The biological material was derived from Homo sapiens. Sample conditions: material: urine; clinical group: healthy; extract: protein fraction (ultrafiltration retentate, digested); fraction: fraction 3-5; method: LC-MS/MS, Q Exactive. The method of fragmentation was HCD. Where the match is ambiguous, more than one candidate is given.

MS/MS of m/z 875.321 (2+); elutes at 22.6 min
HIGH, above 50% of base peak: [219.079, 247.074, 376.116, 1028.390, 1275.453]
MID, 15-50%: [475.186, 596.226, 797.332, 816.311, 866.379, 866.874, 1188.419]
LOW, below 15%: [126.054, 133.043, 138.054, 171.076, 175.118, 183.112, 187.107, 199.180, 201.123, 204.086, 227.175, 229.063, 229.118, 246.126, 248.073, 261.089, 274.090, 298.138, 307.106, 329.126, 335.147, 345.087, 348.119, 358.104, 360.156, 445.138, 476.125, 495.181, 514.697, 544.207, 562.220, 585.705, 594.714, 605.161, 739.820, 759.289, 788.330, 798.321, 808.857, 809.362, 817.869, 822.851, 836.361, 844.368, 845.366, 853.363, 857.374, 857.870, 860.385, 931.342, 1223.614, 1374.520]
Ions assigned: 175.118 y1 +R; 335.147 y2 +C(+57.02); 495.181 y3 +C(+57.02); 596.226 y4 +T; 759.289 y5 +Y; 816.311 y6 +G; 931.342 y7 +D; 1028.390 y8 +P; 514.697 y8²⁺; 1188.419 y9 +C(+57.02); 594.714 y9²⁺; 1275.453 y10 +S; 1374.520 y11 +V; 247.074 b2 +DM; 376.116 b3 +E; 475.186 b4 +V; 562.220 b5 +S; 585.705 y9-H2O²⁺; 229.063 b2-H2O; 358.104 b3-H2O; 544.207 b5-H2O; 219.079 a2; 348.119 a3; 187.107 internal-VS; 201.123 internal-EV-CO; 229.118 internal-EV; 261.089 internal-ME; 360.156 internal-MEV; 133.043 immonium C(cam)
Leading candidate: DMEVSC(+57.02)PDGYTC(+57.02)C(+57.02)R
Probability correct: 0.99
Other candidates: nothing close
Chemical formula: C67H104N20O27S4
Calculated monoisotopic mass: 1748.6263 Da
Intensity explained: 69%
Backbone bonds with an ion: 12 of 13
Protein: Progranulin (GRN, P28799)
Organism: Homo sapiens
Residues whose order the peaks leave open: D1-M2